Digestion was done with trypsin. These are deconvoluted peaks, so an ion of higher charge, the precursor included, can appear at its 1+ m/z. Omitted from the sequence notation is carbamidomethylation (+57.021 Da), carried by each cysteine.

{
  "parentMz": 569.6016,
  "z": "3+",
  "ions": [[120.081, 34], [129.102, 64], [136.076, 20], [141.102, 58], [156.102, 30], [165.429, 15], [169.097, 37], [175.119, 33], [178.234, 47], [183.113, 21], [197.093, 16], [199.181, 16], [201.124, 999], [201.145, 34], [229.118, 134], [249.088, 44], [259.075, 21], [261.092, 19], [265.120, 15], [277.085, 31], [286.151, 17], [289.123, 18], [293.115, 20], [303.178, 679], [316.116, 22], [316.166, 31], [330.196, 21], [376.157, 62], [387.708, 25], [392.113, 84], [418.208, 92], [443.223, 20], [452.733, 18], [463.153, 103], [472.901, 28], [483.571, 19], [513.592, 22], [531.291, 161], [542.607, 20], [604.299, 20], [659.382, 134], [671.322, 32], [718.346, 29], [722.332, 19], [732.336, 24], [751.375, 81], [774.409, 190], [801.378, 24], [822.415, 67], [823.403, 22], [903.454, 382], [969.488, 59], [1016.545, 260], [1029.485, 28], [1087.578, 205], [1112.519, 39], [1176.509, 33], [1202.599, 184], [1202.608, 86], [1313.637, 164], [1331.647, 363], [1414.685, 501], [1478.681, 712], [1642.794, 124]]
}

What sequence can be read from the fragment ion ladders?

The precursor m/z of 569.6016 at charge 3+ translates to a neutral mass of 1705.783 Da.

y-ion series, C-terminus onward, starting at 19.018 (water plus a proton):
y1 175.119: +156.101 = R
y2 303.178: +128.059 = Q
y3 418.208: +115.030 = D
y4 531.291: +113.083 = L/I
y5 659.382: +128.091 = K
y6 774.409: +115.027 = D
y7 903.454: +129.045 = E
y8 1016.545: +113.091 = L/I
y9 1087.578: +71.033 = A
y10 1202.599: +115.021 = D
y11 1331.647: +129.048 = E
y12 1478.681: +147.034 = M(+15.99)
From: last y ion; to: whole peptide (MH+); difference: 228.11 = a mass that would fit D + L/I, or E + V, or M + P

Starting from a proton (1.007), the b series reads from the N-terminus:
b2 229.118: +228.111 = a mass that would fit D + L/I, or E + V, or M + P
b3 376.157: +147.039 = M(+15.99)
b(n) 1176.509: +800.352 = residues left unassigned

Putting the steps together: <gap 228.111>M[+15.9949]EDALEDKLDQR. This is not a full sequence. Any L could be I.

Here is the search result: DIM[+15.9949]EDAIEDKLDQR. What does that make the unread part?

Gap 228.111 -> DI (228.111)
The whole peptide comes to 1705.783 Da, against 1705.783 measured.

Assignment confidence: confident
Ion assignments:
y1+	175.12
a2+	201.12
b2+	229.12
int M[+15.9949]E-CO	249.09
int M[+15.9949]E-H2O	259.08
int M[+15.9949]E	277.09
y2-NH3+	286.15
y2+	303.18
int EDA	316.12
y5++	330.20
b3+	376.16
y6++	387.71
int M[+15.9949]ED	392.11
y3+	418.21
y7-H2O++	443.22
int M[+15.9949]EDA	463.15
y4+	531.29
y5+	659.38
y6+	774.41
y7+	903.45
y8+	1016.55
y9+	1087.58
b10-CH4SO+	1112.52
b10+	1176.51
y10+	1202.60
y11-H2O+	1313.64
y11+	1331.65
y12-CH4SO+	1414.69
y12+	1478.68